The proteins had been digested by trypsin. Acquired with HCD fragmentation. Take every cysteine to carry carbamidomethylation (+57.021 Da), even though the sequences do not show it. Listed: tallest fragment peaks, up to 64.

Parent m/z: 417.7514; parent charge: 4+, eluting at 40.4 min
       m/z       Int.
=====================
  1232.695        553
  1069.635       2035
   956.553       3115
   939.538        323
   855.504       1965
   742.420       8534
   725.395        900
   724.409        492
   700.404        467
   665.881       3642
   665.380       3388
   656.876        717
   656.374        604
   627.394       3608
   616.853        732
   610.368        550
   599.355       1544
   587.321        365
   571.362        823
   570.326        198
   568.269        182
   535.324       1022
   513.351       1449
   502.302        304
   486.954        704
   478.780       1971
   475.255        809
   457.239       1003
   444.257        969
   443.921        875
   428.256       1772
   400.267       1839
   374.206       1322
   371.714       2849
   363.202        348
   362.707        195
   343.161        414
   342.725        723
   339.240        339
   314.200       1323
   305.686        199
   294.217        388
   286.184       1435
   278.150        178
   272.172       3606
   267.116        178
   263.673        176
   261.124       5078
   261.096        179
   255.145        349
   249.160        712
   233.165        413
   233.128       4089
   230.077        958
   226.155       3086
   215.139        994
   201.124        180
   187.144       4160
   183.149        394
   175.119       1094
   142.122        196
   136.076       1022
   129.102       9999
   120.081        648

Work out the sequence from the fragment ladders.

Precursor m/z = 417.7514, charge = 4+, neutral mass = 1666.976 Da.

y ions in order from the C-terminus, measured from water plus a proton (19.018):
y1 175.119: +156.101 = R
y2 272.172: +97.053 = P
y3 400.267: +128.095 = K
y4 513.351: +113.084 = L/I
y5 627.394: +114.043 = N
y6 742.420: +115.026 = maybe D
y7 855.504: +113.084 = L/I
y8 956.553: +101.049 = T
y9 1069.635: +113.082 = L/I
y10 1232.695: +163.060 = Y
MH+ exceeds the last y ion by 435.29, corresponding to an unread stretch

b-ion series, N-terminus onward, starting at 1.007 (a proton):
b? 339.240: +338.233 = an unread stretch
b? 599.355: +260.115 = tentatively L/I + M(+15.99), or P + Y, order unknown

Joining the ladders at b 339.240 and y 1232.695: 97.06 = P

What the steps support is [338.233 Da]PYLTL[115.026 Da]NLKPR; they leave the rest open. Leu and Ile weigh the same, so both are written L.

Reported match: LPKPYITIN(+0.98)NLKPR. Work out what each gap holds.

LPK accounts for the 338.233 gap (calc. 338.232).
N(+0.98) accounts for the 115.026 gap (calc. 115.027).
Whole peptide: calculated 1666.977 Da, measured 1666.976.

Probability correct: 0.99
Peak assignments: y1 at 175.119 | y2 at 272.172 | y3 at 400.267 | y4 at 513.351 | y5 at 627.394 | y5^2 at 314.200 | y6 at 742.420 | y6^2 at 371.714 | y7 at 855.504 | y7^2 at 428.256 | y8 at 956.553 | y8^2 at 478.780 | y9 at 1069.635 | y9^2 at 535.324 | y10 at 1232.695 | y10^2 at 616.853 | y11^2 at 665.380 | y11^3 at 443.921 | b3 at 339.240 | b5 at 599.355 | y2-NH3 at 255.145 | y5-NH3 at 610.368 | y5-NH3^2 at 305.686 | y6-NH3 at 725.395 | y6-NH3^2 at 363.202 | y11-H2O^2 at 656.374 | a2 at 183.149 | a5 at 571.362 | internal IT-CO at 187.144 | internal IT at 215.139 | internal PK at 226.155 | internal N(+0.98)N at 230.077 | internal PY-CO at 233.128 | internal PY at 261.124 | internal IN(+0.98)N at 343.161 | internal PYI at 374.206 | internal PYIT at 475.255 | internal KPYI at 502.302 | internal PKPYIT at 700.404 | Imm-Y at 136.076 | y11^3 isotope at 444.257 | y11-H2O^2 isotope at 656.876 | y11^2 isotope at 665.881